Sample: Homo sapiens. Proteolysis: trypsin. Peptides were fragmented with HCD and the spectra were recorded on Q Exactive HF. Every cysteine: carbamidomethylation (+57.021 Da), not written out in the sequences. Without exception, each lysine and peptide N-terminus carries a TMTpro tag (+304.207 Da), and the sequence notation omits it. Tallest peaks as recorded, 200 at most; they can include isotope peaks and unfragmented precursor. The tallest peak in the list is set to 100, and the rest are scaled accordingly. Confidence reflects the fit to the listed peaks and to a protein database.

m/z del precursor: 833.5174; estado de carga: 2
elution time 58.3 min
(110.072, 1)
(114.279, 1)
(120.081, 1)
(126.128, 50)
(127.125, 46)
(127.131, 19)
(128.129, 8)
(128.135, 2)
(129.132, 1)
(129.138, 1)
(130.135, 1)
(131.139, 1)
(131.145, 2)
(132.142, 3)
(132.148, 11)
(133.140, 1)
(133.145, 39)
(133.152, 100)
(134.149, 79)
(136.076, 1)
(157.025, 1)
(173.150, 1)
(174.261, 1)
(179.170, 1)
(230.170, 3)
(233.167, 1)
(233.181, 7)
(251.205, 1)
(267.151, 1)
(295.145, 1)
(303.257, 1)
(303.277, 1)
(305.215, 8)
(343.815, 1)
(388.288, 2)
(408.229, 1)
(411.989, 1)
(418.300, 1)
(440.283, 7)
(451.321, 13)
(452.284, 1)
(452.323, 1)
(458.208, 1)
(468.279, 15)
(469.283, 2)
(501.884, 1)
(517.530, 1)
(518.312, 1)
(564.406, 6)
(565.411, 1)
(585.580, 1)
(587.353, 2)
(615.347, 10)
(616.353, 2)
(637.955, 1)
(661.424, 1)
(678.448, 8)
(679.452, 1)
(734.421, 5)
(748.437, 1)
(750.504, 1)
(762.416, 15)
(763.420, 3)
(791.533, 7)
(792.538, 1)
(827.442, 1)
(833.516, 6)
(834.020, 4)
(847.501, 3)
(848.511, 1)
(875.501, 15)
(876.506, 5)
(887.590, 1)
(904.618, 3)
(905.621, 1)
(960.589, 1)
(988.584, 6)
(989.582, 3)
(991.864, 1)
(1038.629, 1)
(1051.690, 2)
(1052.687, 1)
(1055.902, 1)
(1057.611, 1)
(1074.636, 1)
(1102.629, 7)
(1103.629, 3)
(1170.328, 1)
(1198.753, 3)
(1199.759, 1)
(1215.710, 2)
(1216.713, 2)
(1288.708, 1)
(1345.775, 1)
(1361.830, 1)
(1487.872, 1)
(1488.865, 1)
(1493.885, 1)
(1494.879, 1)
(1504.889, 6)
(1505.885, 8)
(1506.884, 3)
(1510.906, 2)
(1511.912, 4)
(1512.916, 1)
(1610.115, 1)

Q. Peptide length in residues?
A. It has 8 residues.

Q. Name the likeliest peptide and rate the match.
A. YFFLLNLK
ID confidence: near certain, 99%

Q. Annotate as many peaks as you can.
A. 133.152 reporter, 134.149 reporter, 126.128 reporter, 127.125 reporter, 133.145 reporter, 127.131 reporter, 762.416 b3+, 468.279 b1+, 875.501 b4+, 451.321 y1+, 132.148 reporter, 615.347 b2+, 678.448 y3+, 128.129 reporter, 305.215 cleaved tag, 440.283 a1+, 791.533 y4+, 1102.629 b6+, 988.584 b5+, 564.406 y2+, 833.516 precursor++, 876.506 b4+ isotope, 734.421 a3+, 834.020 precursor++ isotope, 1198.753 y7+, 1103.629 b6+ isotope, 132.142 reporter, 763.420 b3+ isotope, 904.618 y5+, 847.501 a4+, 989.582 b5+ isotope, 1215.710 b7+, 587.353 a2+, 469.283 b1+ isotope, 128.135 reporter, 1051.690 y6+, 616.353 b2+ isotope, 131.145 reporter, 1216.713 b7+ isotope, 129.132 reporter, 792.538 y4+ isotope, 679.452 y3+ isotope, 120.081 Imm-F, 295.145 FF internal, 1199.759 y7+ isotope, 136.076 Imm-Y, 905.621 y5+ isotope, 408.229 FFL internal, 452.323 y1+ isotope, 133.140 reporter, 131.139 reporter, 848.511 a4+ isotope, 887.590 y5-NH3+, 1074.636 a6+, 267.151 FF-CO internal, 960.589 a5+, 1052.687 y6+ isotope, 661.424 y3-NH3+, 565.411 y2+ isotope, 130.135 reporter, 129.138 reporter

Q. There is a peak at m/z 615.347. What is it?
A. mz=615.347; ion=b2+; description=the first 2 residues (YF), charge 1+